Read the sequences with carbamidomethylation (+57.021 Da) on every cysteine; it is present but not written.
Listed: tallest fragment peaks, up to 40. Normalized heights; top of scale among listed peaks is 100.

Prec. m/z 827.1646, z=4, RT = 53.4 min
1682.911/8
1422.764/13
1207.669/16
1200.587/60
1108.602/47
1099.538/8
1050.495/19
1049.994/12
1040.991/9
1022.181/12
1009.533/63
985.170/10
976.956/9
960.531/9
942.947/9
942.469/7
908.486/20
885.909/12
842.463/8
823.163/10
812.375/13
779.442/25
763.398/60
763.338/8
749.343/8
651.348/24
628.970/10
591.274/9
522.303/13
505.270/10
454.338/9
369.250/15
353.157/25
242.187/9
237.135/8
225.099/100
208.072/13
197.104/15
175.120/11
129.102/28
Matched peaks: 225.10: b2 | 1009.53: y8 | 1108.60: y9 | 353.16: b3 | 779.44: y6 | 651.35: y5 | 908.49: y7 | 1050.50: b18^2+ isotope | 1207.67: y10 | 197.10: a2 | 1422.76: y12 | 522.30: y4 | 812.38: b14^2+ | 1049.99: b18^2+ | 885.91: b15^2+ | 175.12: y1 | 505.27: y8^2+ | 985.17: y25^3+ | 1040.99: b18-H2O^2+ | 976.96: b17-H2O^2+ | 237.14: internal-HV | 1099.54: b19^2+ | 1682.91: y14
Ranked matches:
1) SHQGAEQQQQQHHVFISQVVTEKEFLSR, 99%
Modifications: none | Calculated mass: 3304.6337 Da | Bond coverage: 13 of 27 | Protein match: Protein transport protein Sec31A (SEC31A, O94979) | Precursor neutral mass: 3304.629 Da | Order not fixed by the main ion series: S1-H2, G4-V14, S17-Q18, F25-S27

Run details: The sample derives from Homo sapiens. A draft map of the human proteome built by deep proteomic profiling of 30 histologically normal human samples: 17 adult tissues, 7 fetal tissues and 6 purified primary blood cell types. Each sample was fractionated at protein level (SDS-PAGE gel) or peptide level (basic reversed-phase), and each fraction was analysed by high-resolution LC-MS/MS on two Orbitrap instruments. Method used for fragmentation: HCD.